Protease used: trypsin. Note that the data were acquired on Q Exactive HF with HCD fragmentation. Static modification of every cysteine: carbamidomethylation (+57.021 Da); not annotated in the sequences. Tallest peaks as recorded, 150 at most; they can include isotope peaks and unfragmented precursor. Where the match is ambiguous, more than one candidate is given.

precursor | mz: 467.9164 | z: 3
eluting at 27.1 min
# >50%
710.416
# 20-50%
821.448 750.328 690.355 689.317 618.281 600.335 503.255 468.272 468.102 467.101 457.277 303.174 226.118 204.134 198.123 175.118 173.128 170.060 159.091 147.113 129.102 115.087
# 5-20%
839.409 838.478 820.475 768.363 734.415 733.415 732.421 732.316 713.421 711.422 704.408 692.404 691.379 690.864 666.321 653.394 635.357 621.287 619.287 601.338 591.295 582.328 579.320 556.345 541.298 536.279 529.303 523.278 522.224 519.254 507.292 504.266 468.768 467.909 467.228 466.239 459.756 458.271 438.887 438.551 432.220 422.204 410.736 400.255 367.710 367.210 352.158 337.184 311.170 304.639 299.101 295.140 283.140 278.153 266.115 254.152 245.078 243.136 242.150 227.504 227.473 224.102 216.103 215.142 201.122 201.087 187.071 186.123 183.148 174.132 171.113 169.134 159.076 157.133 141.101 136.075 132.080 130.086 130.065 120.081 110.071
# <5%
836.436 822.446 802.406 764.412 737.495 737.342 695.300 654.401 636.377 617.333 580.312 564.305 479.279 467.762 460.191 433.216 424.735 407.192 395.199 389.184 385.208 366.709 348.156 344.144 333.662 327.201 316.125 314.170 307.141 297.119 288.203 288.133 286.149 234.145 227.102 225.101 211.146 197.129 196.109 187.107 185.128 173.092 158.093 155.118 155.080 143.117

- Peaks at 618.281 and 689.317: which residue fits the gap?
  The gap is 71.036, which matches alanine (A), residue mass 71.037.

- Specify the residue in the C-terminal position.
  Arginine, R.

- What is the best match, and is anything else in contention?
  - SKLEAAIADAEQR (confidence 99%)

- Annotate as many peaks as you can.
  618.281 y5 | 689.317 y6 | 503.255 y4 | 198.123 b2-H2O | 600.335 b6 | 175.118 y1 | 303.174 y2 | 432.220 y3 | 619.287 y5 13C | 713.421 b7 | 601.338 b6 13C | 529.303 b5 | 582.328 b6-H2O | 158.093 y1-NH3 | 286.149 y2-NH3 | 802.406 y7
Likely co-fragmented peptide: WEVDEMK, charge 2, m/z 468.71; its peaks: 147.113 y1 | 278.153 y2 | 316.125 b2 | 407.192 y3 | 522.224 y4 | 621.287 y5 | 750.328 y6